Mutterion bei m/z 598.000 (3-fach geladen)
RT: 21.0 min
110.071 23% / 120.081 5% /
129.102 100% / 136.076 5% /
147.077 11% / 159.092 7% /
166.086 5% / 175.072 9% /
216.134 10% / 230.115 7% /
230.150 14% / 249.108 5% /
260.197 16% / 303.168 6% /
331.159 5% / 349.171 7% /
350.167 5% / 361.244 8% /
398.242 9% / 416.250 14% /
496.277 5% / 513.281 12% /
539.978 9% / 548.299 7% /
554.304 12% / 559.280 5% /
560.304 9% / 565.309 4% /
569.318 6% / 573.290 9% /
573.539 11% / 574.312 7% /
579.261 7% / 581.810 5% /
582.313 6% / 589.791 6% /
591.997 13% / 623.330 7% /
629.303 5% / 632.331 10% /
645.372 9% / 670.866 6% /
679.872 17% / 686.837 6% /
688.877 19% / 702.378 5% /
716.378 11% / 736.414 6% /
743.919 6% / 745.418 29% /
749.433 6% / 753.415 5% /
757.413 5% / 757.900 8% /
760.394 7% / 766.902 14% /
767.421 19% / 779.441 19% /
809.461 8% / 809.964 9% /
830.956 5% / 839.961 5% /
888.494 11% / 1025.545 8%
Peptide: SSKLLTHHKDHFTKL
Match probability: 0.99
Molecular formula: C81H130N24O22
Calculated mass: 1790.9792 Da
Matched intensity: 56%
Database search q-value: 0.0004
From protein: T-complex protein 1 subunit beta (CCT2, P78371)
Location: 168-182
Neutral mass: 1790.978 Da
Residues the ladder does not order: H11-F12
Explained peaks: 745.418 [y12(2+)] | 110.071 [immonium H] | 688.877 [y11(2+)] | 679.872 [y11-H2O(2+)] | 260.197 [y2] | 766.902 [b13(2+)] | 230.150 [internal TK] | 416.250 [b4] | 591.997 [prec-H2O(3+)] | 513.281 [y8(2+)] | 147.077 [a2] | 888.494 [y7] | 716.378 [b12(2+)] | 632.331 [y10(2+)] | 216.134 [internal SK] | 573.290 [y9-NH3(2+)] | 645.372 [y5] | 809.964 [y13(2+) 13C] | 539.978 [y13(3+)] | 398.242 [b4-H2O] | 175.072 [b2] | 1025.545 [y8] | 809.461 [y13(2+)] | 361.244 [y3] | 757.900 [b13-H2O(2+)] | 760.394 [y6] | 574.312 [b10(2+)] | 623.330 [y10-H2O(2+)] | 736.414 [y12-H2O(2+)] | 749.433 [b7-H2O] | 582.313 [y9(2+) 13C] | 303.168 [b3] | 581.810 [y9(2+)] | 120.081 [immonium F] | 830.956 [b14(2+)] | 565.309 [b10-H2O(2+)]

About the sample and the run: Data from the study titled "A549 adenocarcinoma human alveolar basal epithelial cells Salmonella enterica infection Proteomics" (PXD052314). The study covers Escherichia coli and Homo sapiens. The sample: strain: A549; material: cells. The workflow contained no protease digestion step. Acquisition details: instrument Orbitrap Exploris 480, fragmentation HCD.